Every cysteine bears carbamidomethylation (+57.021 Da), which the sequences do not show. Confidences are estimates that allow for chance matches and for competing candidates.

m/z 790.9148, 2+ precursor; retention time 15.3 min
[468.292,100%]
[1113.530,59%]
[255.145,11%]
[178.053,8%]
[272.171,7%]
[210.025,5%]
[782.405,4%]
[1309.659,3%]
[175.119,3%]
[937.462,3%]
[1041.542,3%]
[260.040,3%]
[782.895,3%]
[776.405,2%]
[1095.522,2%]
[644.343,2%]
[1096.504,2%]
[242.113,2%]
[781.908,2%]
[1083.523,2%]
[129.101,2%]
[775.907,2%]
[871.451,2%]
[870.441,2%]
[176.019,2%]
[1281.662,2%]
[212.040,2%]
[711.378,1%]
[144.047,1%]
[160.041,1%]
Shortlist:
- SPGVFRPEQDPVPR: 0.90
Mods: none | Elemental formula: C70H109N21O21 | Calculated monoisotopic mass: 1579.8107 Da | Precursor error: +2.8 ppm | Bond coverage: 6 of 13 | Species: Mus musculus | Order not shown by the fragments: S1-G3, V4-R6, P7-E8, Q9-D10, P11-V12
Ions assigned: y1+ (175.12) | y2+ (272.17) | y4+ (468.29) | y6+ (711.38) | y8+ (937.46) | b3+ (242.11) | b6+ (644.34) | b8+ (870.44) | b10+ (1113.53) | b12+ (1309.66) | y2-NH3+ (255.15) | b10-H2O+ (1095.52) | b10-NH3+ (1096.50) | a12+ (1281.66) | precursor-H2O++ (781.91) | precursor-NH3++ (782.41) | b8+ M+1 (871.45)

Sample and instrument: The biological material was derived from Mus musculus. Recorded for this sample: material: testis lysate; treatment: immunoprecipitation with anti-SMG7. The sample was digested using trypsin. Acquired on LTQ Orbitrap Elite with HCD.